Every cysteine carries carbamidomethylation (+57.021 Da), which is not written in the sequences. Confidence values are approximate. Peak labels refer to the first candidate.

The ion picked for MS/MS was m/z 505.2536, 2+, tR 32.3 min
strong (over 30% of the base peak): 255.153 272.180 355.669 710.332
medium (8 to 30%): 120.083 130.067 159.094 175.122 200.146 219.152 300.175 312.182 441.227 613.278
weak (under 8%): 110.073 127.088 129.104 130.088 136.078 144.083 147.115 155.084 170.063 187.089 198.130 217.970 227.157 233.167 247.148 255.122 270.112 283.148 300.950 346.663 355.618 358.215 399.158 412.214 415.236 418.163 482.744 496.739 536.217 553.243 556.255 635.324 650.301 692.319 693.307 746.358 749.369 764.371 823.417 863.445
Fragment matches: 110.073 is imm H, 127.088 is int PG-CO, 155.084 is int PG, 159.094 is imm W, 175.122 is y(1), 270.112 is int PGD, 272.180 is a(2), 300.175 is b(2), 312.182 is y(2), 346.663 is y(6)-H2O²⁺, 355.669 is y(6)²⁺, 399.158 is int PGDE, 412.214 is y(7)²⁺, 441.227 is y(3), 496.739 is precursor-NH3²⁺, 536.217 is int PGDEH, 556.255 is y(4), 613.278 is y(5), 692.319 is y(6)-H2O, 693.307 is y(6)-NH3, 710.332 is y(6), 823.417 is y(7)
Potential peptides: {"WLPGDEHR": "99%"}
Mass error: +14.8 ppm; Intensity explained: 71%; Cleavages seen: 7 of 7

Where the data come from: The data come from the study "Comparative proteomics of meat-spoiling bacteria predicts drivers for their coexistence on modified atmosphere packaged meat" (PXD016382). Experimental condition: material: bacterial cells; medium: meat simulation medium; time: exponential growth phase. The digestion used trypsin. Fragmentation was carried out by HCD, with Q Exactive HF-X as the instrument.